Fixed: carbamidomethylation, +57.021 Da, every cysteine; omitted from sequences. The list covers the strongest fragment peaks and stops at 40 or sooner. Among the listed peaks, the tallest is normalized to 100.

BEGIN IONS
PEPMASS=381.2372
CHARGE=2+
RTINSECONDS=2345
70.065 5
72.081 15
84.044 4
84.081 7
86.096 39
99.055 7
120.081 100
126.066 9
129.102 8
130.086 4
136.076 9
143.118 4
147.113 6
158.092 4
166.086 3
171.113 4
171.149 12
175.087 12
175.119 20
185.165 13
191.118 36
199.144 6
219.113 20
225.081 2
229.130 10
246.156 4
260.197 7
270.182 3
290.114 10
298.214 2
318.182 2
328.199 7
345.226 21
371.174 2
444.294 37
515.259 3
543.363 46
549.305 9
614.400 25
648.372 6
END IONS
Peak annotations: 175.119 (y1) | 246.156 (y2) | 345.226 (y3) | 444.294 (y4) | 543.363 (y5) | 614.400 (y6) | 219.113 (b2) | 318.182 (b3) | 158.092 (y1-NH3) | 229.130 (y2-NH3) | 328.199 (y3-NH3) | 191.118 (a2) | 143.118 (AV-CO internal) | 171.113 (AV internal) | 171.149 (VV-CO internal) | 199.144 (VV internal) | 270.182 (AVV internal) | 298.214 (VVV internal) | 72.081 (V immonium) | 120.081 (F immonium)
Top hit: FAVVVAR
Chance of being right: 99%
PTMs: none
Elemental formula: C36H60N10O8
Mass error: +0.4 ppm
Cleavages seen: 6 of 6
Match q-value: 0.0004
Measured neutral mass: 760.460 Da

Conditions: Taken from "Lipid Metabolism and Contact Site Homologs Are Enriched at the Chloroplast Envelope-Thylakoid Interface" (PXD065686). Organism(s): Lathyrus oleraceus. Sample conditions: material: chloroplast membrane fraction; extract: sucrose gradient membrane fraction, in-gel tryptic digest. Enzyme: trypsin. Acquisition instrument: Orbitrap Eclipse.